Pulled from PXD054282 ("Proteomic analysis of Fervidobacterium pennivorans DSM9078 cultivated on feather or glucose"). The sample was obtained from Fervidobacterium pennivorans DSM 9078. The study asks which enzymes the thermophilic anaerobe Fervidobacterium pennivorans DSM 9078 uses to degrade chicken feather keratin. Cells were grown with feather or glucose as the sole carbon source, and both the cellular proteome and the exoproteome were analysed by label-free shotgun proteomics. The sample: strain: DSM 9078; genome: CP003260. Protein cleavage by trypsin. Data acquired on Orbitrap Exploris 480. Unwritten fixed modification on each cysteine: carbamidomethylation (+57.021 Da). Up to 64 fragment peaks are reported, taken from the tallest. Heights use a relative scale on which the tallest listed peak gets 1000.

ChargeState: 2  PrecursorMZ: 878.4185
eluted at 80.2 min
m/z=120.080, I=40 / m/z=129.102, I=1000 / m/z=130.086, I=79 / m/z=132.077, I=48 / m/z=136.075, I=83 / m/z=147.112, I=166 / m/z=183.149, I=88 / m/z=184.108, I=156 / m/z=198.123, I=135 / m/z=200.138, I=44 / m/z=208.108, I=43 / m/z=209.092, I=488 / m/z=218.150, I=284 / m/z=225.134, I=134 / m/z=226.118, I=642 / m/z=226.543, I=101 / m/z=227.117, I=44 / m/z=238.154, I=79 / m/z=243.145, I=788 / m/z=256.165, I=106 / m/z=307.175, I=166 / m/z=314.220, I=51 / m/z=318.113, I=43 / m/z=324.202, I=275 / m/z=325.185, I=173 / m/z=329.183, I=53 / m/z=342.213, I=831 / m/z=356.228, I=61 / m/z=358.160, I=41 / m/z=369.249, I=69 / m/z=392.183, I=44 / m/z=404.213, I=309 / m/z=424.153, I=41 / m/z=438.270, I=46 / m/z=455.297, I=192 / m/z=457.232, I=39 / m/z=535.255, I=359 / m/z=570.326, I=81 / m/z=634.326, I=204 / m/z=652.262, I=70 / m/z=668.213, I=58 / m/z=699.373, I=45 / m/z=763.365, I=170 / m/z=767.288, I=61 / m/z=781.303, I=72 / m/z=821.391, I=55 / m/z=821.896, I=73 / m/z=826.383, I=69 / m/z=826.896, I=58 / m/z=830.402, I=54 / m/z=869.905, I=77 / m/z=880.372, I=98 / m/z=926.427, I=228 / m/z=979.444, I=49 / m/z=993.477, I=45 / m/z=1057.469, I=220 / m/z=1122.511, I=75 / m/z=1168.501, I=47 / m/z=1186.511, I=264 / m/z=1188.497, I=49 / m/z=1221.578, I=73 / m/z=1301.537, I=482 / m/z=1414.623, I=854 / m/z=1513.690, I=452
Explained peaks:
m/z 147.112: y1 +K
m/z 218.150: y2 +A
m/z 404.213: y4 +GE
m/z 535.255: y5 +M
m/z 634.326: y6 +V
m/z 763.365: y7 +E
m/z 926.427: y8 +Y
m/z 1057.469: y9 +M
m/z 1186.511: y10 +E
m/z 1301.537: y11 +D
m/z 1414.623: y12 +L
m/z 1513.690: y13 +V
m/z 821.391: y14++ +K
m/z 243.145: b2 +NK
m/z 342.213: b3 +V
m/z 455.297: b4 +L
m/z 570.326: b5 +D
m/z 699.373: b6 +E
m/z 830.402: b7 +M
m/z 993.477: b8 +Y
m/z 1122.511: b9 +E
m/z 1221.578: b10 +V
m/z 129.102: y1-H2O
m/z 130.086: y1-NH3
m/z 200.138: y2-H2O
m/z 329.183: y3-H2O
m/z 1168.501: y10-H2O
m/z 225.134: b2-H2O
m/z 226.118: b2-NH3
m/z 324.202: b3-H2O
m/z 325.185: b3-NH3
m/z 438.270: b4-NH3
m/z 314.220: a3
m/z 869.905: precursor-NH3++
m/z 318.113: int MGE
m/z 358.160: int LDE
m/z 392.183: int YEV
m/z 424.153: int EMY
m/z 457.232: int VLDE
m/z 136.075: imm Y
m/z 821.896: y14++ M+1
Peptide: NKVLDEMYEVMGEAK
Match confidence: firm, 99%
Mods: none; Chemical formula: C75H122N18O26S2; Intensity explained: 81%; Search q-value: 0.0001; From protein: Methenyl tetrahydrofolate cyclohydrolase (Ferpe_1443, H9UDC1); Organism: Fervidobacterium pennivorans; Observed mass: 1754.822 Da; Residues the ladder does not order: G12-E13